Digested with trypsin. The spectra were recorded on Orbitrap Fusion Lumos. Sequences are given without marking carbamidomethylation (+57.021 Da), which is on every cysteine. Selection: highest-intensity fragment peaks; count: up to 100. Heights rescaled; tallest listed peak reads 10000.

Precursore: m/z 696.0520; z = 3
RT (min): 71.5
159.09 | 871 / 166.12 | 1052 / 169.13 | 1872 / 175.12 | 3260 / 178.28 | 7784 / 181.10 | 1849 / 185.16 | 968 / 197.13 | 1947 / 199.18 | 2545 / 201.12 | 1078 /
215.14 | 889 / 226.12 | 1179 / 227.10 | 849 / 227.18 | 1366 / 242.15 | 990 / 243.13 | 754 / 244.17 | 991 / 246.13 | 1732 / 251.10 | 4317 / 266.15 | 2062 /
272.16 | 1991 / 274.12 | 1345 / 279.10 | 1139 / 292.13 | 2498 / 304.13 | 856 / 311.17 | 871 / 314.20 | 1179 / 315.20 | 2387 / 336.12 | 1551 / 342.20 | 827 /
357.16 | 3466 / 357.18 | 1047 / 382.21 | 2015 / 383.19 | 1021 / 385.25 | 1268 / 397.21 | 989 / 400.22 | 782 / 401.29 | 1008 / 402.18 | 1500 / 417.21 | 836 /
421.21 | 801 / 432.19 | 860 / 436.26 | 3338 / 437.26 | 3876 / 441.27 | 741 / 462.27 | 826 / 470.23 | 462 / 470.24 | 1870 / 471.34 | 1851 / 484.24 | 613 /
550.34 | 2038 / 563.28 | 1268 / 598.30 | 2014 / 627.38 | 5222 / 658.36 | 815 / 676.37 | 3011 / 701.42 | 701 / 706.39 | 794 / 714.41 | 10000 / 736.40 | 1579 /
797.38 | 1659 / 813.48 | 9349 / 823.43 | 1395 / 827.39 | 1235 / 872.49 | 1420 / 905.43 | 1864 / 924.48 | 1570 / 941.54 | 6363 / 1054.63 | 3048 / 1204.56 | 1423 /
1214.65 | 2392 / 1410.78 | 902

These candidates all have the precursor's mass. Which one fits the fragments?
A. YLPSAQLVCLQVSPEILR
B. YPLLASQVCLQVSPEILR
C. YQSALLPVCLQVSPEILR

C (YQSALLPVCLQVSPEILR). Looking at matched b and y ions, we get 10 for A, 10 for B and 14 for C.

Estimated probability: 99%
Assigned peaks:
175.12 → y1
272.16 → internal SAL
274.12 → b2-H2O
292.13 → b2
314.20 → y5^2
357.16 → internal PVC
385.25 → internal SALL
400.22 → internal QSAL
401.29 → y3
402.18 → internal CLQ
432.19 → b4-H2O
462.27 → y8-H2O^2
470.24 → internal LPVC
563.28 → b5
598.30 → internal PVCLQ
627.38 → y5
658.36 → b6-H2O
676.37 → b6
714.41 → y6
813.48 → y7
872.49 → b8
941.54 → y8
1054.63 → y9
1214.65 → y10
1410.78 → y12